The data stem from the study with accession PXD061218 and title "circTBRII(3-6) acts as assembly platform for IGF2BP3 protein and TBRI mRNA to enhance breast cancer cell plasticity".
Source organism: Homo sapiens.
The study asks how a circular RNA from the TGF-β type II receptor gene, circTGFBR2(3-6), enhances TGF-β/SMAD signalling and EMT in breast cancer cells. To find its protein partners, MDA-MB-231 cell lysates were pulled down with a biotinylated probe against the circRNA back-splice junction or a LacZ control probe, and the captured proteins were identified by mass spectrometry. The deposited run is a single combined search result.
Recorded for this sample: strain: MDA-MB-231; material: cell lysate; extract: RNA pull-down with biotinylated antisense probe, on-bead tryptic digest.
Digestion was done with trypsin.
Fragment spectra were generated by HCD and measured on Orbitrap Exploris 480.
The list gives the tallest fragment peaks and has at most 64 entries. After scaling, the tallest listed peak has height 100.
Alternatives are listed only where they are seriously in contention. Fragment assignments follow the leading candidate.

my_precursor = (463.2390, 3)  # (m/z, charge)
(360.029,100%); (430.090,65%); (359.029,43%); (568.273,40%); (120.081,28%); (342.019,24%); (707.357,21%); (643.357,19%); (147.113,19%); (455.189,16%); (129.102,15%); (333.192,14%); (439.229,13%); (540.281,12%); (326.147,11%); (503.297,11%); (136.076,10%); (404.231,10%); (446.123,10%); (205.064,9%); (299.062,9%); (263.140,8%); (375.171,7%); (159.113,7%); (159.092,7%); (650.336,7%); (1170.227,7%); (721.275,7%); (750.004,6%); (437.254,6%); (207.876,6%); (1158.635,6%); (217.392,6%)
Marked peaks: 129.102 -> y1-H2O | 147.113 -> y1 | 159.092 -> W immonium | 326.147 -> internal PGGN | 333.192 -> y2 | 375.171 -> internal GM[+15.9949]VA | 404.231 -> y3 | 439.229 -> b5 | 455.189 -> internal PGGNE | 503.297 -> y4 | 540.281 -> a6 | 568.273 -> b6 | 643.357 -> y6-CH4SO | 650.336 -> y5 | 707.357 -> y6
Top hit: LPGGNEIGM[+15.9949]VAWK
Probability correct: 0.99
Competing matches: -
PTMs: oxidation on M9
Precursor mass error: -1.0 ppm
Bond coverage: 8 of 12
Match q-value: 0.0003
Organism: Homo sapiens
Order not fixed by the main ion series: L1-N5